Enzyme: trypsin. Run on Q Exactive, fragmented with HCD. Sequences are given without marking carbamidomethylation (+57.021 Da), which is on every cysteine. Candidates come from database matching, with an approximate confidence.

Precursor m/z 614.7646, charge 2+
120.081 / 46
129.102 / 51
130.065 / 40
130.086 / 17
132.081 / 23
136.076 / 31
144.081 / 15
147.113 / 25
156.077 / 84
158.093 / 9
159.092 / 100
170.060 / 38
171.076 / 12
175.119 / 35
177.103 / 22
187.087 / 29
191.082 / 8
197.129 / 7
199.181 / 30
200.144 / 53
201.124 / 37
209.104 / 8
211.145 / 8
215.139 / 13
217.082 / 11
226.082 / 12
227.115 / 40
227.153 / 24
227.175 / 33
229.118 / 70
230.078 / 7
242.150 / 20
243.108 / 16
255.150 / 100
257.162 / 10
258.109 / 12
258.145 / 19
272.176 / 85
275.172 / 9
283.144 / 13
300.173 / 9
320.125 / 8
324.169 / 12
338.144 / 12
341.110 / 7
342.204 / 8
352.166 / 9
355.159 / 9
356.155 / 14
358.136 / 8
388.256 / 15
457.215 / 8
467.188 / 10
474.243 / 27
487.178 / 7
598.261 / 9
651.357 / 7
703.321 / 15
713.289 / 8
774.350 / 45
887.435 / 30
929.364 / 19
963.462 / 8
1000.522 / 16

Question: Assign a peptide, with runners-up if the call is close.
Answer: WLSEDNQEAH - high, 99%

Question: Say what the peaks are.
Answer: 156.077 y1+, 227.115 y2+, 356.155 y3+, 598.261 y5+, 713.289 y6+, 929.364 y8+, 300.173 b2+, 209.104 y2-H2O+, 338.144 y3-H2O+, 467.188 y4-NH3+, 272.176 a2+, 358.136 internal DNQ, 487.178 internal EDNQ, 159.092 imm. W

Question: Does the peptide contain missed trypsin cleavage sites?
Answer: Count: 0.

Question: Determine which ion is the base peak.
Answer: The identity of the m/z 159.092 peak is imm. W: the immonium ion of tryptophan.